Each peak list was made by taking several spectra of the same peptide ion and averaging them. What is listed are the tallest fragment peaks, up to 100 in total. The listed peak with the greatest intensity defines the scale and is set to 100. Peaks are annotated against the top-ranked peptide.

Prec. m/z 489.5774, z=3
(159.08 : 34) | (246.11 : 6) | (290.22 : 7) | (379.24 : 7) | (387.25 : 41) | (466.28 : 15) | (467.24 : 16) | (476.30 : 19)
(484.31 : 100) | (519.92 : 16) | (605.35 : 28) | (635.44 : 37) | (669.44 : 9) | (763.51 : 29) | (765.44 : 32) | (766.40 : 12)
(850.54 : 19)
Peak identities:
- 290.22: y2+
- 387.25: y3+
- 484.31: y4+
- 765.44: y7+
- 605.35: b5+
- 466.28: y4-H2O+
- 467.24: y4-NH3+
- 519.92: y10-H2O++
- 246.11: a2+
- 159.08: immonium W
- 766.40: y7+ isotope
Possible sequences:
- WSHPPPPSPPPDR - very likely
PTMs: none | Calculated monoisotopic mass: 1465.7102 Da | Matched intensity: 72%

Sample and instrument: The sample was sourced from Zea mays. The fragmentation method was HCD. Expect fragment mass errors of up to 0.5 m/z.